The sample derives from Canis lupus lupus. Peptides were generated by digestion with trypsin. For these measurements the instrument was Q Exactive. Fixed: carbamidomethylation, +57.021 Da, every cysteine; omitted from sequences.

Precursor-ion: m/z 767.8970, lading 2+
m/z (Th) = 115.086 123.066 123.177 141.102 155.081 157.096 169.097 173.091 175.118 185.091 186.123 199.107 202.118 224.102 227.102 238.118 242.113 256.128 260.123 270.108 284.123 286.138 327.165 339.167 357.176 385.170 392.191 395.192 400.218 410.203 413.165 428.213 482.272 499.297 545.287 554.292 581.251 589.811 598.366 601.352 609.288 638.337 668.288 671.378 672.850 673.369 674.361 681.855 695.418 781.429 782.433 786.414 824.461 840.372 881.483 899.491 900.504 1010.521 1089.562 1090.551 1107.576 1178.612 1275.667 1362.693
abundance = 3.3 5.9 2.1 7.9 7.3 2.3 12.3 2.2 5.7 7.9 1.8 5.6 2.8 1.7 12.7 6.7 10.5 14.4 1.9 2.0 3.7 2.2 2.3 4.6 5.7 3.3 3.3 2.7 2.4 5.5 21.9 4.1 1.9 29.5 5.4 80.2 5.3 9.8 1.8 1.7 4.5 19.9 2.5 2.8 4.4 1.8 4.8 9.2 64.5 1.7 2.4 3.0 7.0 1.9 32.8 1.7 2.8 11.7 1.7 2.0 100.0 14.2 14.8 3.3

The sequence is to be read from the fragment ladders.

From precursor m/z 767.8970 and charge 2+, the neutral mass comes to 1533.779 Da.

y ions in order from the C-terminus, measured from water plus a proton (19.018):
y1 175.118: +156.100 = R
y ion 499.297: +324.179 = a gap that this step does not resolve
y ion 598.366: +99.069 = V
y ion 695.418: +97.052 = P
y ion 824.461: +129.043 = E
y ion 881.483: +57.022 = G
y ion 1010.521: +129.038 = E
y ion 1107.576: +97.055 = P
y ion 1178.612: +71.036 = A
y ion 1275.667: +97.055 = P
y ion 1362.693: +87.026 = S
MH+ - last y ion: 172.09 = a gap, perhaps A + T

Reading the b ions from the N-terminus, with a proton (1.007) as the start:
b2 173.091: +172.084 = a gap, perhaps A + T
b3 260.123: +87.032 = S
b4 357.176: +97.053 = P
b5 428.213: +71.037 = A
b ion 840.372: +412.159 = a gap that this step does not resolve

So far the sequence reads [gap 172.084]SPAPEGEPV[gap 324.179]R, with masses in place of the unread parts.

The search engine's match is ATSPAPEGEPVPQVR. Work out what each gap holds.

AT accounts for the 172.084 gap (calc. 172.085).
PQV accounts for the 324.179 gap (calc. 324.180).
The peptide's calculated mass is 1533.779 Da.

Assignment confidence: 99%
Fragment assignments: internal PA-CO (141.10); b2-H2O (155.08); internal SP-CO (157.10); internal PA (169.10); b2 (173.09); y1 (175.12); internal SP (185.09); internal PE-CO (199.11); internal PE (227.10); internal SPA-H2O (238.12); b3-H2O (242.11); internal SPA (256.13); b3 (260.12); internal PEG (284.12); internal TSP (286.14); b4-H2O (339.17); b4 (357.18); internal PAPE (395.19); a5 (400.22); b5-H2O (410.20); internal PEGE (413.17); b5 (428.21); y4-NH3 (482.27); y4 (499.30); y10-H2O^2+ (545.29); y10^2+ (554.29); y11^2+ (589.81); y5 (598.37); internal PEGEPV (609.29); y12^2+ (638.34); y13-H2O^2+ (672.85); y13^2+ (681.86); y6 (695.42); y7 (824.46); b9 (840.37); y8 (881.48); y9 (1010.52); y10-H2O (1089.56); y10-NH3 (1090.55); y10 (1107.58); y11 (1178.61); y12 (1275.67); y13 (1362.69)